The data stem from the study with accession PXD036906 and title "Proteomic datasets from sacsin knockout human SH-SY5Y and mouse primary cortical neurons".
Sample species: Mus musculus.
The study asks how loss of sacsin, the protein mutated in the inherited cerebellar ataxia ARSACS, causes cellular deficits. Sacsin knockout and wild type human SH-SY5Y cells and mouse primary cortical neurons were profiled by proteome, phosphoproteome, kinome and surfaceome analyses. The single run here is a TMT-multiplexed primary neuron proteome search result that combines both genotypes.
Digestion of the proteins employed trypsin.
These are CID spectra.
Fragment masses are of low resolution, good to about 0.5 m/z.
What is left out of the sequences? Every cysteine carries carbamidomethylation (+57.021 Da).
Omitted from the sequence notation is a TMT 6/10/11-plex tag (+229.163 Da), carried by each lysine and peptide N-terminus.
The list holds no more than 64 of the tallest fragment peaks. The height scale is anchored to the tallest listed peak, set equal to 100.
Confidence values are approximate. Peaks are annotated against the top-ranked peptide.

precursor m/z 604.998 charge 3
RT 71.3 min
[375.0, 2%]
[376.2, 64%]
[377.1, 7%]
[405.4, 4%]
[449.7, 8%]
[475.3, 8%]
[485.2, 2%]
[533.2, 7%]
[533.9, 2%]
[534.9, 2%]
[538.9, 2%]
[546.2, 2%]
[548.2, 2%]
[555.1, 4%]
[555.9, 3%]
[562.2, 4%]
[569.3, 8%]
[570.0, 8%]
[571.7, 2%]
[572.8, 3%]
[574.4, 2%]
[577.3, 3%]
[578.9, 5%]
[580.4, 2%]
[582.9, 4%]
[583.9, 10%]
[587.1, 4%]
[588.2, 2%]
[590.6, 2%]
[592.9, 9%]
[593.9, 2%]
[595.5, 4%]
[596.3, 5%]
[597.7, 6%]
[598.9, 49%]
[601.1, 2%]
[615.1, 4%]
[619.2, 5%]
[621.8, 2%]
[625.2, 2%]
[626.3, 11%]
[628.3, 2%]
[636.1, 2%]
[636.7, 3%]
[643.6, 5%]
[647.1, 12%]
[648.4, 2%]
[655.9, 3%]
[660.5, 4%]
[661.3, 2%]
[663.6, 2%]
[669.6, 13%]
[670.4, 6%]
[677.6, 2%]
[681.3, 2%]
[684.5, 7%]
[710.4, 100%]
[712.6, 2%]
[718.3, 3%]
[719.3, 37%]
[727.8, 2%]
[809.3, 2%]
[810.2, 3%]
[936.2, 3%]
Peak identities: 710.4 (b11-H2O^2), 376.2 (y1), 598.9 (prec-H2O^3), 719.3 (b11^2), 669.6 (b10^2 or y10-H2O^2), 626.3 (b9^2), 475.3 (y2), 377.1 (y1+i), 619.2 (y4), 562.2 (y3), 718.3 (b4), 548.2 (y8^2), 727.8 (y11^2)
Proposed peptides:
- EVIFSMEEGSVK - very strong, 99%
Modified residues: only the fixed ones
Theoretical neutral mass: 1811.9745 Da
Matched intensity: 62%
Organism: Mus musculus
Observed mass: 1811.972 Da
Order not shown by the fragments: V2-F4, S5-E8